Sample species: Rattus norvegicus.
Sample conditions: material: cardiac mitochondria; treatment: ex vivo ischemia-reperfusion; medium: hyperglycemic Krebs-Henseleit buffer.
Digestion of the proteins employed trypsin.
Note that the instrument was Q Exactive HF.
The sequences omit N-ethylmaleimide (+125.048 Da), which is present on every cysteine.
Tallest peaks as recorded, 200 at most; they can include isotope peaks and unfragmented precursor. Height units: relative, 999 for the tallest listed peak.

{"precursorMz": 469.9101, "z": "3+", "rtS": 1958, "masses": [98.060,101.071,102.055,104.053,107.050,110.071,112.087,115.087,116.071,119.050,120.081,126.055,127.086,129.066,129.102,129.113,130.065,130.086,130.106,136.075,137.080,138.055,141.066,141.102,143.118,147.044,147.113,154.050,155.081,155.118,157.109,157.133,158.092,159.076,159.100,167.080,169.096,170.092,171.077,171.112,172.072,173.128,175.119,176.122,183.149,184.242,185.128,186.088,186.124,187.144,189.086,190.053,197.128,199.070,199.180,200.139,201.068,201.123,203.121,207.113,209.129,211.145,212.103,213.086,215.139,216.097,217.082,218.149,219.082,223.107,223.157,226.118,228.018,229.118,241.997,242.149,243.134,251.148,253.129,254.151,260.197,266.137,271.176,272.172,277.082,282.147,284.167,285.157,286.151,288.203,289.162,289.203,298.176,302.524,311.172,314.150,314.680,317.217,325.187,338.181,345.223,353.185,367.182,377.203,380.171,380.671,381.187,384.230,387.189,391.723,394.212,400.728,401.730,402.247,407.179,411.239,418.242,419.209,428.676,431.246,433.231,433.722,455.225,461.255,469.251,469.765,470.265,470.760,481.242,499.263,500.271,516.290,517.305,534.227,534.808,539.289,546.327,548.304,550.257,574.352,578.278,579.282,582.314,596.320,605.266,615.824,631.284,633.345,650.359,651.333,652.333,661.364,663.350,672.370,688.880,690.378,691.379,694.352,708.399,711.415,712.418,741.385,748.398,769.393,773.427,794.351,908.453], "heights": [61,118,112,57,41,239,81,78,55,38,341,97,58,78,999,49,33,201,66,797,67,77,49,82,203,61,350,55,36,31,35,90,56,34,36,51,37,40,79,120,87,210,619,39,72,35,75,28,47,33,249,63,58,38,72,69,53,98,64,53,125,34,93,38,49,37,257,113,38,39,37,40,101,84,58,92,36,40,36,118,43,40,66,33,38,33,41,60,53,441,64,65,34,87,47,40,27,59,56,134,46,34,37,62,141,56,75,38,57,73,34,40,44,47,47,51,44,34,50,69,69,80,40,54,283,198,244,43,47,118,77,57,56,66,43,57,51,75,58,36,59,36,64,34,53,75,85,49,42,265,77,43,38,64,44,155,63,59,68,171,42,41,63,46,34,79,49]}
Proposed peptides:
- SEIGIAM(+15.99)GSGTAVAK, 0.99
Molecular formula: C58H102N16O22S; Matched intensity: 21%; Cleavages seen: 10 of 14; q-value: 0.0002; Observed mass: 1406.708 Da
Annotation:
129.102 → y1-H2O
147.113 → y1
217.082 → b2
189.086 → a2
130.086 → y1-NH3
690.378 → y8
218.149 → y2
102.055 → Imm-E
201.123 → y2-NH3
200.139 → y2-H2O
672.370 → y8-H2O
691.379 → y8 isotope
317.217 → y3
104.053 → Imm-M
387.189 → b4
546.327 → y6
908.453 → y10
633.345 → y7
199.070 → b2-H2O
596.320 → y13 2+
419.209 → y9 2+